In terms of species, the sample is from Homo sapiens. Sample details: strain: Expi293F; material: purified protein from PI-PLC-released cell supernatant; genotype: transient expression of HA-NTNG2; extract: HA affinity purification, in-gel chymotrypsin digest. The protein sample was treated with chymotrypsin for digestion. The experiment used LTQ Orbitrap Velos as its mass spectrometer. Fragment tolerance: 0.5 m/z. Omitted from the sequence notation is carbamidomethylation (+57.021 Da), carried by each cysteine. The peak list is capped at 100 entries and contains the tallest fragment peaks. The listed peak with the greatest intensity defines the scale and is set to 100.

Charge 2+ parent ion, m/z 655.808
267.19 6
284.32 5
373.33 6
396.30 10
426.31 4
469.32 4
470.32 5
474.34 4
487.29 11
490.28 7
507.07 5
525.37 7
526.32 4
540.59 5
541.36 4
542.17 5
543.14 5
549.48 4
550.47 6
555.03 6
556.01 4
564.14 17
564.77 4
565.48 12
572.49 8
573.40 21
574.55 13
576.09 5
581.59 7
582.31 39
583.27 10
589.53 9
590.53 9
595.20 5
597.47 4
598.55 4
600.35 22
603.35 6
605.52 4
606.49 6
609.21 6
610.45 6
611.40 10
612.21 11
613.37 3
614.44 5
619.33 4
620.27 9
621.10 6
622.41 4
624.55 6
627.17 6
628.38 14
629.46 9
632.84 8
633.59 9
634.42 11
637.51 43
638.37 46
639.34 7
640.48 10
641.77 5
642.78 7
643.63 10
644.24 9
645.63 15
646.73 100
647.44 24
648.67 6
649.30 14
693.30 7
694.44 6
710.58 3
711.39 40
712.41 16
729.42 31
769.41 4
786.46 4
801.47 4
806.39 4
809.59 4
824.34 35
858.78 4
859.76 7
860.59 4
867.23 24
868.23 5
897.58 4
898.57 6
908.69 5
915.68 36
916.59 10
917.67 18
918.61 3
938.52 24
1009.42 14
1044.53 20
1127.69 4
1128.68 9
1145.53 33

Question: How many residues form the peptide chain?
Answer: Residue count: 12.

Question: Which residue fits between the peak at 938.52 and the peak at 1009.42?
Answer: The residue matching the gap of 70.90 is alanine (A), residue mass 71.04.

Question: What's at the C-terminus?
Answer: F = phenylalanine.

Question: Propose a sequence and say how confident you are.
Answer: STLANLEGEETF (confident)

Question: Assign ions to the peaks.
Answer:
267.19,y2
284.32,b3-H2O
373.33,b4
396.30,y3
469.32,b5-H2O
470.32,b5-NH3
487.29,b5
525.37,y4
582.31,y5
583.27,y5 13C
600.35,b6
646.73,p-H2O++
693.30,y6-H2O
711.39,y6
729.42,b7
769.41,b8-NH3
786.46,b8
806.39,y7-H2O
824.34,y7
897.58,b9-H2O
915.68,b9
916.59,b9 13C
938.52,y8
1009.42,y9
1044.53,b10
1127.69,b11-H2O
1128.68,b11-NH3
1145.53,b11

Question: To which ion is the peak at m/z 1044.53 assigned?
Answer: The peak at m/z 1044.53 is the ion b10, which here means the first 10 residues (STLANLEGEE), charge 1+.